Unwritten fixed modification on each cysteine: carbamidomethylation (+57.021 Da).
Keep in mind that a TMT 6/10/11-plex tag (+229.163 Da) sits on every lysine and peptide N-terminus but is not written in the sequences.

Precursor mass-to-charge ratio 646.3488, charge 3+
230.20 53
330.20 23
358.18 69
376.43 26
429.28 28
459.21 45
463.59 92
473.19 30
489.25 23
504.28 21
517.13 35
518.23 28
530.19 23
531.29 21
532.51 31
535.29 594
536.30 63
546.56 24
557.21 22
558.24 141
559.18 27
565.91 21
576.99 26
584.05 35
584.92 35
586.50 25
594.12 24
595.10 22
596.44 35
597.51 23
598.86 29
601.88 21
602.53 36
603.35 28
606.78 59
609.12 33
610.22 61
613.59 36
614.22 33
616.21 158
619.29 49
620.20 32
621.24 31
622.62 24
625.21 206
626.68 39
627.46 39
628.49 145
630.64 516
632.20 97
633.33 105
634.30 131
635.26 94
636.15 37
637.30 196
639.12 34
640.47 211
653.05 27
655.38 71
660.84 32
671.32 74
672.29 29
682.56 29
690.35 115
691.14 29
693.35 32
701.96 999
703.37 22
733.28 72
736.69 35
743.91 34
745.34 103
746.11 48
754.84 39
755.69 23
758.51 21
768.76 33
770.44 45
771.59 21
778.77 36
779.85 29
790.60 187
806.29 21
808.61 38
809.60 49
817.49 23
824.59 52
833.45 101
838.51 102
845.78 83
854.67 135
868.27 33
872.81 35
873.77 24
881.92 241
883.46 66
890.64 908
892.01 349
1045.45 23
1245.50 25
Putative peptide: QAEIVCKDSWSR (prob. 0.99)
PTMs: only the fixed ones | Calculated monoisotopic mass: 1936.0242 Da | Intensity explained: 41% | From protein: Dolichyl-phosphate-mannose--protein mannosyltransferase 6 (PMT6, P42934) | Residues: 517-528 | Protein's organism: Saccharomyces cerevisiae
Annotation: a1 330.20, b1 358.18, b2 429.28, y4 535.29, y4 13C 536.30, b3 558.24, b3 13C 559.18, y8-NH3 2+ or y8-H2O 2+ 625.21, y5-H2O 632.20, y8 2+ 634.30, precursor-H2O 3+ 640.47, b4 671.32, b4 13C 672.29, y9 2+ 690.35, b8 2+ 701.96, b9 2+ 745.34, b5 770.44, b5 13C 771.59, y11 2+ 790.60, b10 2+ 838.51, b11 2+ 881.92

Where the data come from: The sample derives from Saccharomyces cerevisiae. Reduction (TCEP), alkylation (iodoacetamide), chloroform-methanol cleanup, trypsin digestion, Sep-Pak desalting, TMT 2-plex labelling, basic-pH C18 fractionation into super-fractions, nano-LC C18 on Orbitrap Fusion/Lumos with CID MS2 ion trap and SPS-HCD MS3 (multinotch). The sample: run type: fraction series; method: TMT 2-plex, multinotch SPS-MS3, Orbitrap Fusion; fraction: super-fraction 4. Fragment masses are of low resolution, good to about 0.5 m/z.